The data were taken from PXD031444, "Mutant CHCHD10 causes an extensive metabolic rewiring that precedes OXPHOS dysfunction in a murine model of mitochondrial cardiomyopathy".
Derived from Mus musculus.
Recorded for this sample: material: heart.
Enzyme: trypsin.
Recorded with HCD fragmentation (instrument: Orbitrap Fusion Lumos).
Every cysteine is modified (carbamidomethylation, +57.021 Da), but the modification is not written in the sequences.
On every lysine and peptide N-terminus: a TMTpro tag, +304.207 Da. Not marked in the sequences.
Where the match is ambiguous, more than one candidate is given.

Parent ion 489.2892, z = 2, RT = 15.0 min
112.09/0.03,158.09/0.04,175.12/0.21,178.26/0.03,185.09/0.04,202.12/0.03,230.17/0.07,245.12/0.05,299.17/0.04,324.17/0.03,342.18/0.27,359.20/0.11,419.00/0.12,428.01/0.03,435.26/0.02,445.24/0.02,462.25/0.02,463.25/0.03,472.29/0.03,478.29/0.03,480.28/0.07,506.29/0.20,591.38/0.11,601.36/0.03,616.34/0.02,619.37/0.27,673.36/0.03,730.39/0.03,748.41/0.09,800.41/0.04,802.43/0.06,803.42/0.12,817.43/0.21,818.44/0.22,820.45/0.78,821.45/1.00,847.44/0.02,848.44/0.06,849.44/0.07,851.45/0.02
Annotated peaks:
175.12 y1
359.20 y3
472.29 y4
616.34 y6
506.29 b3
619.37 b4
158.09 y1-NH3
245.12 y2-NH3
342.18 y3-NH3
601.36 b4-H2O
478.29 a3
591.38 a4
480.28 parent-H2O++
112.09 imm. R-NH3
Interpretation: GGSLPSR
Est. probability: 0.98
Runners-up: none
Modified residues: only the fixed ones
Theoretical neutral mass: 976.5626 Da
Explained intensity: 31%
Bond coverage: 4 of 6
From protein: Basement membrane-specific heparan sulfate proteoglycan core protein (Hspg2, E9PZ16)
Organism: Mus musculus
Measured neutral mass: 976.564 Da